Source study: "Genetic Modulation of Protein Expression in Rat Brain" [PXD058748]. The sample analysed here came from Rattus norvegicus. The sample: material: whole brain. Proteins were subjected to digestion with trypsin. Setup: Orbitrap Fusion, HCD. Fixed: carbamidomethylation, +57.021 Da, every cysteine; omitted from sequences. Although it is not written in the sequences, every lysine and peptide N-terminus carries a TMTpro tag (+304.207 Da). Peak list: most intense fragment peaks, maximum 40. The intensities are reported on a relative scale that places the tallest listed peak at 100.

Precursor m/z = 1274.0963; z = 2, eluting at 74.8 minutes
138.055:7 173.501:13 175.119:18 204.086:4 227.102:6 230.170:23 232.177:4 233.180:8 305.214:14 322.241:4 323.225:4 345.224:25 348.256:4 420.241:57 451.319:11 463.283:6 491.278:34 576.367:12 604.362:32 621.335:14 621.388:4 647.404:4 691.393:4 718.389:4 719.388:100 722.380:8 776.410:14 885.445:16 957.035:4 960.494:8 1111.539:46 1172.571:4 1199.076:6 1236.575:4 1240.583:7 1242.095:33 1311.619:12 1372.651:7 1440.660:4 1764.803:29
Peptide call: DALDGPSM(+15.99)EAEPEYTFEGLR, probability 0.99
Modified residues: oxidation on M8 | Molecular formula: C104[13C]7H168N24[15N]2O40S | Cleavages seen: 15 of 19 | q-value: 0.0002 | Measured neutral mass: 2546.178 Da
Fragment assignments: 175.119 is y1; 227.102 is internal EP; 305.214 is whole tag; 345.224 is y3; 420.241 is b1; 463.283 is a2; 491.278 is b2; 576.367 is a3; 604.362 is b3; 621.335 is y5; 691.393 is a4; 719.388 is b4; 722.380 is y6; 776.410 is b5; 885.445 is y7; 960.494 is b7; 1111.539 is y9; 1172.571 is b9-CH4SO; 1236.575 is b9; 1240.583 is y10; 1242.095 is p-CH4SO++; 1311.619 is y11; 1372.651 is b11-CH4SO; 1440.660 is y12; 1764.803 is y16-CH4SO